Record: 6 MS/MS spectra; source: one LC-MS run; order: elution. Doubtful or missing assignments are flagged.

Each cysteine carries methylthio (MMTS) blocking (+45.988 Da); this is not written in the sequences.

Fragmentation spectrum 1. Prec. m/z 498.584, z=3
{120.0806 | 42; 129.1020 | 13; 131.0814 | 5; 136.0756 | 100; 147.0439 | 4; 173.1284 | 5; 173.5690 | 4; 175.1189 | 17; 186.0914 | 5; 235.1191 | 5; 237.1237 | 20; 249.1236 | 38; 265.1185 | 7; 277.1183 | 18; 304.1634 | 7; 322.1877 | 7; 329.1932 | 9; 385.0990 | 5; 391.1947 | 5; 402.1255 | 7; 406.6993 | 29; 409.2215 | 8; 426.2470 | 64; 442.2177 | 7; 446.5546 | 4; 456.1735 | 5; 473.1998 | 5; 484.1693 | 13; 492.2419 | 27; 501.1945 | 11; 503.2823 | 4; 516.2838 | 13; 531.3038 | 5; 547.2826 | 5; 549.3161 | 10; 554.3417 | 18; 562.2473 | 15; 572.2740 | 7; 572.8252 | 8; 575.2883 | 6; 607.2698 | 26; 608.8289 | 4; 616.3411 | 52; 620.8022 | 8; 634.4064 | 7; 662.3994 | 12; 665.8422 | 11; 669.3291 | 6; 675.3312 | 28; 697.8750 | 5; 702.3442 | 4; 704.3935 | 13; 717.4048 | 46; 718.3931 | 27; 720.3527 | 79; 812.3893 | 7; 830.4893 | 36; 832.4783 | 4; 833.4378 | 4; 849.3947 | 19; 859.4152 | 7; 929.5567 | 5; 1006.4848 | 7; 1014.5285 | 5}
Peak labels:
175.1189 y1 +R
329.1932 y3 +PG
426.2470 y4 +P
554.3417 y5 +K
717.4048 y6 +Y
830.4893 y7 +I
929.5567 y8 +V
665.8422 y12++
409.2215 y4-NH3
402.1255 internal-N(deam)GDN
136.0756 immonium Y
Putative peptide: YN(deam)GDNVIYKPPGR (fairly high, 85%); or YNGDN(deam)VIYKPPGR (very low, 15%)
Same sequence; the site is what is uncertain.
Calculated monoisotopic mass: 1492.7310 Da
Bonds covered: 8 of 12

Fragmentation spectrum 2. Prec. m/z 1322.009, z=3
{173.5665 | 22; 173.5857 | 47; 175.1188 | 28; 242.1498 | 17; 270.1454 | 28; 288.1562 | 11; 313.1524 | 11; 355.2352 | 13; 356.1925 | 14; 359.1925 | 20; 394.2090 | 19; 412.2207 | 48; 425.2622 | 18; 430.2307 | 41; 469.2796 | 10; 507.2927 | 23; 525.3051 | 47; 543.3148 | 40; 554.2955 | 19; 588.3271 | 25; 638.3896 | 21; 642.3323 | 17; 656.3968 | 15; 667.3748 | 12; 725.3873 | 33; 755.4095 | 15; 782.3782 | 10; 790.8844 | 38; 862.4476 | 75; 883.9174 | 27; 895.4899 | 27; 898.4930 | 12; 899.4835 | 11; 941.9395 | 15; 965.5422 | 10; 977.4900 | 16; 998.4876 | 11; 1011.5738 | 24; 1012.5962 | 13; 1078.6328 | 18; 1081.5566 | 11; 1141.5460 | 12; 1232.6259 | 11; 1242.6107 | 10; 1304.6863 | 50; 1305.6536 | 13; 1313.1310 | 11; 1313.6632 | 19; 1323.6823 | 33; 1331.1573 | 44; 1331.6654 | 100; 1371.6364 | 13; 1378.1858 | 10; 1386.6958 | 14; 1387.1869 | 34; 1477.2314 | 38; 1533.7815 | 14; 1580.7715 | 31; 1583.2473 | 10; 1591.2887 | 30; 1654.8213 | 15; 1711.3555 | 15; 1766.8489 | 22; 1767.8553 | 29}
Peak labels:
175.1188 y1 +R
425.2622 y3 +LH
588.3271 y4 +Y
725.3873 y5 +H
862.4476 y6 +H
1580.7715 y12
790.8844 y12++
1766.8489 y14 +GE
883.9174 y14++
1331.1573 y23++
1477.2314 y25++ +YQ(deam)
1533.7815 y26++ +L
1654.8213 y28++ +QN
1711.3555 y29++ +L
288.1562 b3 +STV
359.1925 b4 +A
430.2307 b5 +A
543.3148 b6 +L
656.3968 b7 +L
898.4930 b9 +QN
1011.5738 b10 +L
782.3782 y12-NH3++
1386.6958 y24-H2O++
1387.1869 y24-NH3++
270.1454 b3-H2O
412.2207 b5-H2O
525.3051 b6-H2O
638.3896 b7-H2O
242.1498 internal-LQ
313.1524 internal-PTGG
355.2352 internal-LLQ
356.1925 internal-LQN
469.2796 internal-LLQN
554.2955 internal-PTGGQL
1331.6654 y23++ isotope
1767.8553 y14 isotope
Putative peptide: STVAALLQNLYQ(deam)PTGGQLLLDGEPLTEYDHHYLHR (low, 45%); or STVAALLQNLYQPTGGQLLLDGEPLTEYDHHYLHR isolated at M+1 (very low, 25%); or STVAALLQNLYQPTGGQ(deam)LLLDGEPLTEYDHHYLHR (very low, 10%); or anything else (very low, 20%)

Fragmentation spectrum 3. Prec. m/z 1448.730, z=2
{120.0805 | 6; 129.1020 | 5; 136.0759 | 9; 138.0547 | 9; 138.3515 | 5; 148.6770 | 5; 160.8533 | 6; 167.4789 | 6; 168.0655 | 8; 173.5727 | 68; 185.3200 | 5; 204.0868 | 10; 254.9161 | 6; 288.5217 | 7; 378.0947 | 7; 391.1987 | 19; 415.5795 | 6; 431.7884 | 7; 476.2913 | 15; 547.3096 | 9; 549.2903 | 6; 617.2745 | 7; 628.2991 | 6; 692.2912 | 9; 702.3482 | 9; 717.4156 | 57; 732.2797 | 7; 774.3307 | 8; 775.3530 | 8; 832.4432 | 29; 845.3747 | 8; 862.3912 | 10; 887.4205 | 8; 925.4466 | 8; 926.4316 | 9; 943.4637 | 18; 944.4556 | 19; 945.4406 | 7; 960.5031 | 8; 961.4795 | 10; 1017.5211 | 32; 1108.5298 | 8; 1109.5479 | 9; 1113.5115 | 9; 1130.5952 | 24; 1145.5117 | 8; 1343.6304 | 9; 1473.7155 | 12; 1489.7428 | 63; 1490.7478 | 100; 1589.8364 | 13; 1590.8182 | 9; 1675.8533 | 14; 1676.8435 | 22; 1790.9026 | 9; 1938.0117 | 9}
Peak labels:
547.3096 y5
717.4156 y7 +GI
832.4432 y8 +N(deam)
960.5031 y9 +Q
1017.5211 y10 +G
1130.5952 y11 +L
1489.7428 y14 +PCI
1675.8533 y16 +SV
391.1987 b4
862.3912 b8
1108.5298 b10 +VF
129.1020 y1-H2O
845.3747 b8-NH3
943.4637 b9-H2O
120.0805 immonium F
136.0759 immonium Y
1490.7478 y14 isotope
1676.8435 y16 isotope
Putative peptide: GLYGINEDVFLSVPCILGQN(deam)GISDVVK (fairly high, 90%)
Calculated monoisotopic mass: 2895.4398 Da
Bonds covered: 11 of 26

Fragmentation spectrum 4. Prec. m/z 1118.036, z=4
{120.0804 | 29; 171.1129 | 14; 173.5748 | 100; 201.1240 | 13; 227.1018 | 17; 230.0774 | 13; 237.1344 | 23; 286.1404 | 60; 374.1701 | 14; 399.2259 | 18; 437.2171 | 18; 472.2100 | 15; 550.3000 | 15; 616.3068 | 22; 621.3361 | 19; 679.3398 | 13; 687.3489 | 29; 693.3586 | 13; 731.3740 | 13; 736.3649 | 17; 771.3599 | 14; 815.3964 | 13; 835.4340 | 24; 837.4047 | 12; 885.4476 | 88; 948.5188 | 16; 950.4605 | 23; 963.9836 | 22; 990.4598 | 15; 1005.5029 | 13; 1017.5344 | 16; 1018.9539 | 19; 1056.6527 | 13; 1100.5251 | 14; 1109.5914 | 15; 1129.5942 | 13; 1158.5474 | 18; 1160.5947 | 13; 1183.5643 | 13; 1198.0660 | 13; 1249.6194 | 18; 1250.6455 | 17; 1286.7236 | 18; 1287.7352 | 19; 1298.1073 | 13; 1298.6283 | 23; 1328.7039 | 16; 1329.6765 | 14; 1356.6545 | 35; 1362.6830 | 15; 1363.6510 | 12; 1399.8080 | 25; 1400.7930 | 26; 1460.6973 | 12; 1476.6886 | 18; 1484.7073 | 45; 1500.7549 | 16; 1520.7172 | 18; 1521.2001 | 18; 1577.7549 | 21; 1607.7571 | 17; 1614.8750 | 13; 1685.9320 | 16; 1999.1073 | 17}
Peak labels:
687.3489 y5
885.4476 y7 +PT
1158.5474 y10 +GTD
1356.6545 y12 +PT
1607.7571 y14 +HN
1198.0660 y21++
1298.1073 y23++ +SI
1484.7073 y26++ +PEF
171.1129 b2 +GL
286.1404 b3 +D
399.2259 b4 +L
731.3740 b7 +QGF
1500.7549 b14
771.3599 y6-NH3
1298.6283 b12-NH3
374.1701 internal-PEF
120.0804 immonium F
Putative peptide: GLDLQGFLNDLENAPEFSIFVLHACAHNPTGTDPTPEQWK isolated at M+1 (fairly high, 85%); or anything else (very low, 15%)
Calculated monoisotopic mass: 4467.0940 Da
Bonds covered: 12 of 39

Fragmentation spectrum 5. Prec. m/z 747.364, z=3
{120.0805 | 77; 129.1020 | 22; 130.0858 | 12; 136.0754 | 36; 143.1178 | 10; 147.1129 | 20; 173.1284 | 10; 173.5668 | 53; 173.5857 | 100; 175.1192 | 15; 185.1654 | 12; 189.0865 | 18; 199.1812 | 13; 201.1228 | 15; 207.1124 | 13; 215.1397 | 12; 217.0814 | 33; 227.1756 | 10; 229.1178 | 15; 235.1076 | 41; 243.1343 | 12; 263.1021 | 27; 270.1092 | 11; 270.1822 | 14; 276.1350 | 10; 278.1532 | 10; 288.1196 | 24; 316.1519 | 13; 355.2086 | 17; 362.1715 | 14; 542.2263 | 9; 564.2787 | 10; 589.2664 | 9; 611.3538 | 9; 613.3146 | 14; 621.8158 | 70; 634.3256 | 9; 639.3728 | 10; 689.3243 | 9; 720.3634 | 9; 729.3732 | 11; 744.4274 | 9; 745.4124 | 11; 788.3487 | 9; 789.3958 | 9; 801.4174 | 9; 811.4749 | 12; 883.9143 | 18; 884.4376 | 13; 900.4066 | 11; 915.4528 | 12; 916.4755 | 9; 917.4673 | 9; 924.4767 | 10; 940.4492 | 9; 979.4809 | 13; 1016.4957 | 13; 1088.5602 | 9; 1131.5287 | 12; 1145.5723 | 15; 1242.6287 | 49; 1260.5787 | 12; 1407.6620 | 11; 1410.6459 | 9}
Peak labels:
147.1129 y1 +K
355.2086 y3 +HA
801.4174 y7
915.4528 y8 +N
1016.4957 y9 +T
1131.5287 y10 +D
1260.5787 y11 +E
1407.6620 y12 +F
217.0814 b2 +SE
288.1196 b3 +A
720.3634 b7
129.1020 y1-H2O
130.0858 y1-NH3
201.1228 y2-NH3
270.1092 b3-H2O
189.0865 a2
270.1822 internal-LVG
120.0805 immonium F
136.0754 immonium Y
Putative peptide: SEAYLVGLFEDTNLCAIHAK (high, 99%)
Calculated monoisotopic mass: 2239.0653 Da
Bonds covered: 11 of 19

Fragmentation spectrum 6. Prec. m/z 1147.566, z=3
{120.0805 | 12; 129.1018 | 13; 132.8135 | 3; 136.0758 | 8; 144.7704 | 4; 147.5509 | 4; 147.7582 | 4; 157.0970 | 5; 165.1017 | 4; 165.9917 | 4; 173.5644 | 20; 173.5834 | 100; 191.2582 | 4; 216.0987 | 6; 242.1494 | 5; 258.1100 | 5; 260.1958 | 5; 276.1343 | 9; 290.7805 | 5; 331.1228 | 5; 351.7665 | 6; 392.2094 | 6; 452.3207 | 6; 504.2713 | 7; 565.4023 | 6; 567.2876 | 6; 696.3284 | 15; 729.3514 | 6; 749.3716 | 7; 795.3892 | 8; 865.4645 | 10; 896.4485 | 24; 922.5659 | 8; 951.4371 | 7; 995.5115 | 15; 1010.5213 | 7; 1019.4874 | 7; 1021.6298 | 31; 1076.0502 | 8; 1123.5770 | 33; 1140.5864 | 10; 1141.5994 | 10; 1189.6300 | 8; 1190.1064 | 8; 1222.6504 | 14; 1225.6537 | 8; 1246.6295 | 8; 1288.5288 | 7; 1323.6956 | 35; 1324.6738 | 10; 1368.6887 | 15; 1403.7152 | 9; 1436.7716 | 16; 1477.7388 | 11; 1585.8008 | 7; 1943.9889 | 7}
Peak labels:
260.1958 y2 +LK
504.2713 y4 +ED
865.4645 y7 +TFL
1141.5994 y9 +YI
1019.4874 y17++
1076.0502 y18++ +L
1140.5864 y19++ +E
1190.1064 y20++ +V
1246.6295 y21++ +L
1368.6887 y23++ +DE
1477.7388 y25++ +FA
157.0970 b2 +GV
129.1018 a2
331.1228 internal-DNT
120.0805 immonium F
136.0758 immonium Y
Putative peptide: GVDNTFADELVELSTALEHQ(deam)EYITFLEDLK (medium, 65%); or GVDNTFADELVELSTALEHQEYITFLEDLK isolated at M+1 (very low, 15%); or anything else (very low, 20%)
Deamidation and a 13C precursor both add about 1 Da.

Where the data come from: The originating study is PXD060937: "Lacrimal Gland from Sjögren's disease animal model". Origin (species): Mus musculus. Digested with trypsin. Acquisition details: instrument Orbitrap Fusion ETD, fragmentation HCD.